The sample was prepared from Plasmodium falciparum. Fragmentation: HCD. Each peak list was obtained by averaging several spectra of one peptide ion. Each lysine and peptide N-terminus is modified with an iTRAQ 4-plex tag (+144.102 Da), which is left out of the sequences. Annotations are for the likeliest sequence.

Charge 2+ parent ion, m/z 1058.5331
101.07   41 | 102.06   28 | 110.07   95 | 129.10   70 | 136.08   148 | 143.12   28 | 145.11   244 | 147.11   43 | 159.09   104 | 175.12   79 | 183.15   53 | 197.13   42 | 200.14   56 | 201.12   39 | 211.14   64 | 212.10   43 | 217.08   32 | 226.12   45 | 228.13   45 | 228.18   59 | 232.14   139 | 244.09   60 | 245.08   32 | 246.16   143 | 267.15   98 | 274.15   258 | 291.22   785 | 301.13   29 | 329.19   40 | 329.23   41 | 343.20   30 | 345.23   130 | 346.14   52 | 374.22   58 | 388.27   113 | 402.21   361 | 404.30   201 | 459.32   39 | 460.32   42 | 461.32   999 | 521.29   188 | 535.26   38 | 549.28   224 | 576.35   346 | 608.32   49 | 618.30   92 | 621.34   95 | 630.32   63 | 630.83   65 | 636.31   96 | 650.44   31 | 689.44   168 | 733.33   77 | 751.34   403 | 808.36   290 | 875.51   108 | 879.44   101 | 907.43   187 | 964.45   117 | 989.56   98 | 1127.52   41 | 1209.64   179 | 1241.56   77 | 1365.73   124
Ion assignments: 101.07: imm. Q; 102.06: imm. E; 136.08: imm. Y; 145.11: tag ion; 159.09: imm. W; 246.16: a1; 274.15: b1; 291.22: y1; 301.13: internal NW; 374.22: a2; 402.21: b2; 404.30: y2; 461.32: y3; 521.29: a3; 549.28: b3; 576.35: y4; 608.32: a4; 618.30: b4-H2O; 636.31: b4; 689.44: y5; 733.33: b5-H2O; 751.34: b5; 808.36: b6; 875.51: y6; 879.44: a7; 907.43: b7; 964.45: b8; 989.56: y7; 1127.52: b9; 1209.64: y9; 1241.56: b10; 1365.73: y11
Candidate: EQFSDGVGYNWIDGLK (prob. 99%)
Mods: only the fixed ones | Calculated monoisotopic mass: 2115.0517 Da | Matched intensity: 77% | Residues whose order the peaks leave open: none